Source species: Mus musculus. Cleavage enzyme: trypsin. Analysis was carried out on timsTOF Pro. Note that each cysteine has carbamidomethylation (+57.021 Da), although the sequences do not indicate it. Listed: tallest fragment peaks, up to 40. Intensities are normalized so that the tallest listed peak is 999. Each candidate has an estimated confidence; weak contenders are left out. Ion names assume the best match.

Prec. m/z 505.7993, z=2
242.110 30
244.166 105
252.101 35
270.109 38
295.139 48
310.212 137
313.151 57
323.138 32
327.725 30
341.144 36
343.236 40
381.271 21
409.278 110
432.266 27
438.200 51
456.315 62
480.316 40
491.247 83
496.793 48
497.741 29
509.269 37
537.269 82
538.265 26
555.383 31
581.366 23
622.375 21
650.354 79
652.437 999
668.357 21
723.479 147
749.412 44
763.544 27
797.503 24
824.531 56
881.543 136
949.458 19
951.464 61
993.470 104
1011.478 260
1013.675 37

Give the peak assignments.
244.17: y2, 270.11: b3-H2O, 310.21: internal PVL, 341.14: b4-H2O, 343.24: y3, 409.28: internal PVLV, 432.27: y9-H2O²⁺, 438.20: b5-H2O, 456.32: y4, 496.79: p-H2O²⁺, 537.27: b6-H2O, 555.38: y5, 650.35: b7-H2O, 652.44: y6, 668.36: b7, 723.48: y7, 749.41: b8-H2O, 824.53: y8, 881.54: y9

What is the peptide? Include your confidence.
EGTAPVLVPK, confident, 99%

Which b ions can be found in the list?
b7.

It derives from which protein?
Voltage-dependent N-type calcium channel subunit alpha-1B (Cacna1b, O55017), residues 939 to 948.

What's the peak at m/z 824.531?
The ion y8 gives the peak at m/z 824.531; it corresponds to the last 8 residues (TAPVLVPK), charge 1+.

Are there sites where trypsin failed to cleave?
None were missed.